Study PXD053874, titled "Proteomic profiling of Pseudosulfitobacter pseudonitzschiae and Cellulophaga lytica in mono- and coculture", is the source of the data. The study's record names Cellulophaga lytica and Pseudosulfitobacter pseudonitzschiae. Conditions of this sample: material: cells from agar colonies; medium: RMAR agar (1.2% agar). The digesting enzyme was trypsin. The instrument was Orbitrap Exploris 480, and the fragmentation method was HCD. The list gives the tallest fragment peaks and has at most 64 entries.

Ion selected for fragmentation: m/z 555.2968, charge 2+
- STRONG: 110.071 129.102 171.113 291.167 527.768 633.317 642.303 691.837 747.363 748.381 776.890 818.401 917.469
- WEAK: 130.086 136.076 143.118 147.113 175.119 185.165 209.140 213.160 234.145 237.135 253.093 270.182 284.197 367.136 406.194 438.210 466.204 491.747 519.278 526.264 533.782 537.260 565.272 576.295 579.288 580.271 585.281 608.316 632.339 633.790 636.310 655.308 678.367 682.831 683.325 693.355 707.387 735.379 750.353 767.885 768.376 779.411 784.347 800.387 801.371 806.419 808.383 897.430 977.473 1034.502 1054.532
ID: VLIEETYSR (90%)
Elemental formula: C49H80N12O17; Theoretical neutral mass: 1108.5764 Da; Precursor error: +2.3 ppm; Bonds covered: 5 of 8; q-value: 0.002; Observed mass: 1108.579 Da; Order taken from the database: V1-L2, T6-S8
Ion assignments: 917.469 [b8-H2O], 185.165 [a2], 897.430 [y7], 784.347 [y6], 213.160 [b2], 655.308 [y5], 136.076 [imm. Y], 175.119 [y1], 526.264 [y4]
Another precursor seems to contribute: LGLVNDHVANGGLDGSK [z=3] - 147.113 [y1], 171.113 [b2], 234.145 [y2], 284.197 [b3], 291.167 [y3], 406.194 [y4], 519.278 [y5], 633.317 [y7], 747.363 [y8], 818.401 [y9], 1054.532 [y11]